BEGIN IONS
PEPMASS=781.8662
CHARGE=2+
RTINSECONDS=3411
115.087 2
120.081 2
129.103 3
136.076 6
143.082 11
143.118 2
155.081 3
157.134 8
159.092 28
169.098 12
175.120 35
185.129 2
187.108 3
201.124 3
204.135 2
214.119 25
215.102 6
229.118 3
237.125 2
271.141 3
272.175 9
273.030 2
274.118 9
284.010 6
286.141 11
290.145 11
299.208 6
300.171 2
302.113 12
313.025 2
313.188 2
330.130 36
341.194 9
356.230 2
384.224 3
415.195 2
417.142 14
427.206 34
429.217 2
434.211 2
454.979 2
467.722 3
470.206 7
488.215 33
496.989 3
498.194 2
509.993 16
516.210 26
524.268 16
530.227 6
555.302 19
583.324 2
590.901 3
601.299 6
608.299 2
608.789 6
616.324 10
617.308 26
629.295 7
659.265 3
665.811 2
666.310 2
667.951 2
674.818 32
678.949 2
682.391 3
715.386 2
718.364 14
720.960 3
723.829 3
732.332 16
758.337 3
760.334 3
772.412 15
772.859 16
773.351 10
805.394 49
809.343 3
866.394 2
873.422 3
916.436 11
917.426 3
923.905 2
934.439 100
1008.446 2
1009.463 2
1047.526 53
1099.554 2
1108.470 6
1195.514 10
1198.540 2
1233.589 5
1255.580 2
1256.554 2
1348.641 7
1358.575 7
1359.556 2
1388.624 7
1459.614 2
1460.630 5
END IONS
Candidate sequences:
  VDDWIESYKHDR - 99%
Theoretical neutral mass: 1561.7161 Da | Error: +1.1 ppm | Cleavages seen: 11 of 11 | Species: Homo sapiens | Measured neutral mass: 1561.718 Da | Order not shown by the fragments: none
Matched peaks: 175.120 = y1 +R, 290.145 = y2 +D, 427.206 = y3 +H, 555.302 = y4 +K, 718.364 = y5 +Y, 805.394 = y6 +S, 934.439 = y7 +E, 467.722 = y7++, 1047.526 = y8 +I, 524.268 = y8++, 1233.589 = y9 +W, 617.308 = y9++, 1348.641 = y10 +D, 674.818 = y10++, 732.332 = y11++ +D, 215.102 = b2 +VD, 330.130 = b3 +D, 516.210 = b4 +W, 629.295 = b5 +I, 758.337 = b6 +E, 1008.446 = b8 +SY, 1388.624 = b11 +KHD, 916.436 = y7-H2O, 608.299 = y9-H2O++, 608.789 = y9-NH3++, 665.811 = y10-H2O++, 666.310 = y10-NH3++, 723.829 = y11-NH3++, 498.194 = b4-H2O, 1255.580 = b10-H2O, 1256.554 = b10-NH3, 187.108 = a2, 488.215 = a4, 601.299 = a5, 772.859 = precursor-H2O++, 773.351 = precursor-NH3++, 272.175 = int. WI-CO, 274.118 = int. DW-CO, 300.171 = int. WI, 302.113 = int. DW, 415.195 = int. DWI, 417.142 = int. DDW, 429.217 = int. WIE, 530.227 = int. DDWI, 136.076 = imm(Y), 159.092 = imm(W)

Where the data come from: The biological source of the sample is Homo sapiens. Fragmented by HCD.